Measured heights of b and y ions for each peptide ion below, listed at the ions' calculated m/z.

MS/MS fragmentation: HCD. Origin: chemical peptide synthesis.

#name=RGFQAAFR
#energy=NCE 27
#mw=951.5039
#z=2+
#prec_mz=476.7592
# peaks
175.119,100% [y1]
631.331,77% [b6]
778.399,76% [b7]
796.410,65% [y7]
560.294,24% [b5]
489.257,13% [b4]
464.262,12% [y4]
592.320,9% [y5]
739.389,9% [y6]
280.651,7% [b5^2]
316.169,6% [b6^2]
322.187,4% [y2]
393.224,4% [y3]
214.130,3% [b2]
245.132,3% [b4^2]
361.198,3% [b3]

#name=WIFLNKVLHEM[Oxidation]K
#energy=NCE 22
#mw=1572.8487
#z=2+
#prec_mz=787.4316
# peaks
637.850,100% [y10^2]
1014.614,36% [b8]
1274.693,33% [y10]
300.171,27% [b2]
560.250,26% [y4]
447.239,25% [b3]
294.148,24% [y2]
673.334,23% [y5]
714.379,22% [b11^2]
1127.624,22% [y9]
772.402,20% [y6]
901.529,18% [b7]
1280.715,18% [b10]
1151.672,12% [b9]
423.191,10% [y3]
694.392,8% [y11^2]

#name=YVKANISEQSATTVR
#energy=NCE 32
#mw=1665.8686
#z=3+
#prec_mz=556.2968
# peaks
634.352,100% [y6]
547.320,51% [y5]
476.283,50% [y4]
762.410,46% [y7]
375.235,22% [y3]
689.398,22% [b6]
891.453,21% [y8]
576.314,20% [b5]
263.139,14% [b2]
175.119,13% [y1]
388.719,11% [b7^2]
776.430,11% [b7]
702.876,10% [y13^2]
905.473,9% [b8]
978.485,8% [y9]
274.187,6% [y2]
462.271,5% [b4]
517.269,4% [b9^2]
453.240,3% [b8^2]
345.203,2% [b6^2]
560.785,2% [b10^2]
752.410,2% [y14^2]
1033.531,2% [b9]
238.645,1% [y4^2]
317.680,1% [y6^2]
381.709,1% [y7^2]

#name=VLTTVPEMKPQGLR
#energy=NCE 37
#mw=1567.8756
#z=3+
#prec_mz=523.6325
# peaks
528.287,100% [y9^2]
570.336,83% [y5]
1055.567,67% [y9]
829.471,29% [y7]
213.160,21% [b2]
698.431,16% [y6]
958.514,14% [y8]
577.821,8% [y10^2]
415.239,7% [y7^2]
285.672,6% [y5^2]
175.119,5% [y1]
479.761,5% [y8^2]
345.224,4% [y3]
473.283,4% [y4]
349.719,3% [y6^2]
678.869,3% [y12^2]
1154.635,3% [y10]
314.207,2% [b3]

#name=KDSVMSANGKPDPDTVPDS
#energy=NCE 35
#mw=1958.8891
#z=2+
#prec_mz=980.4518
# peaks
318.130,100% [y3]
244.129,23% [b2]
1018.499,22% [b10]
719.339,17% [b7]
1230.578,12% [b12]
331.161,11% [b3]
833.382,11% [b8]
561.270,10% [b5]
730.325,10% [y7]
430.230,8% [b4]
772.357,8% [b15^2]
890.404,8% [b9]
721.833,7% [b14^2]
221.077,6% [y2]
615.793,5% [b12^2]
648.302,5% [b6]
417.198,4% [y4]

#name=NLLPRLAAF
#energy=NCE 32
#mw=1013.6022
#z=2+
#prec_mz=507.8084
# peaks
674.398,100% [y6]
787.482,43% [y7]
228.134,27% [b2]
341.218,18% [b3]
166.086,12% [y1]
849.531,5% [b8]
237.123,4% [y2]
778.493,4% [b7]
337.703,2% [y6^2]
577.346,2% [y5]
900.567,1% [y8]

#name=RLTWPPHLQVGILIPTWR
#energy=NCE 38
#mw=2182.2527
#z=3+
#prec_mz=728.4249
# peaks
557.319,100% [b4]
444.746,93% [b7^2]
955.572,78% [y8]
327.690,73% [b5^2]
175.119,60% [y1]
559.299,53% [y4]
565.317,40% [b9^2]
1054.641,38% [y9]
888.484,36% [b7]
785.467,35% [y6]
1182.699,32% [y10]
643.362,30% [b11^2]
501.288,24% [b8^2]
672.383,24% [y5]
1001.568,21% [b8]
654.372,10% [b5]
376.216,8% [b6^2]
1295.783,8% [y11]
614.851,7% [b10^2]
751.425,7% [b6]
898.551,7% [y7]

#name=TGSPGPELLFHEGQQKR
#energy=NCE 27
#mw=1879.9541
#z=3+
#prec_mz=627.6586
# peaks
818.434,100% [y14^2]
741.397,42% [y12^2]
769.907,42% [y13^2]
159.076,22% [b2]
246.108,20% [b3]
628.349,18% [y10^2]
861.950,11% [y15^2]
616.353,5% [y5]
745.395,5% [y6]
890.460,5% [y16^2]
175.119,4% [y1]
441.731,4% [y7^2]
515.265,4% [y8^2]
571.807,4% [y9^2]
692.870,4% [y11^2]
882.454,4% [y7]
1029.522,2% [y8]